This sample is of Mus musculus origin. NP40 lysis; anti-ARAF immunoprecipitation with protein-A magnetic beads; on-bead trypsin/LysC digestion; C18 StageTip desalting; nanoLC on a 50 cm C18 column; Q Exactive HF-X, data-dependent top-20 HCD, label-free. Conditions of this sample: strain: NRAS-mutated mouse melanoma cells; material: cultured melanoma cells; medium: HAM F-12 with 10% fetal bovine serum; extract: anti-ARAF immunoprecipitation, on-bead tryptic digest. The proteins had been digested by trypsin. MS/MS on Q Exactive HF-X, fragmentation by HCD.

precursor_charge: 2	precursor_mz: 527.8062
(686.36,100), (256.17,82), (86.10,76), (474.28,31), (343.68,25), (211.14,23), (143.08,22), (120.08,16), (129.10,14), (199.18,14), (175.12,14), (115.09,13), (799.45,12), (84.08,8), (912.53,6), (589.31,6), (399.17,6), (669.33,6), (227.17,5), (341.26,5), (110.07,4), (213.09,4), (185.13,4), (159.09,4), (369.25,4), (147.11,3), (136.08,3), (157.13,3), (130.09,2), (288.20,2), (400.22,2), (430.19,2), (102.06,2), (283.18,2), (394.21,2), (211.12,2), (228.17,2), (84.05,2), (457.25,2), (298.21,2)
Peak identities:
175.12: y1+
288.20: y2+
474.28: y3+
589.31: y4+
686.36: y5+
343.68: y5++
799.45: y6+
400.22: y6++
912.53: y7+
143.08: b2+
256.17: b3+
369.25: b4+
457.25: y3-NH3+
669.33: y5-NH3+
115.09: a2+
228.17: a3+
341.26: a4+
157.13: AL-CO internal
185.13: AL internal
199.18: LL-CO internal
211.14: LP internal
213.09: PD internal
227.17: LL internal
298.21: ALL internal
399.17: PDW internal
86.10: imm(L/I)
159.09: imm(W)
Potential peptides:
#1 AALLPDWLR, near certain, 99%
Modifications: none; Chemical formula: C50H79N13O12; Theoretical neutral mass: 1053.5971 Da; Intensity explained: 88%; Protein match: Transient receptor potential cation channel subfamily M member 7 (Trpm7, Q923J1); Protein's organism: Mus musculus; Order not shown by the fragments: none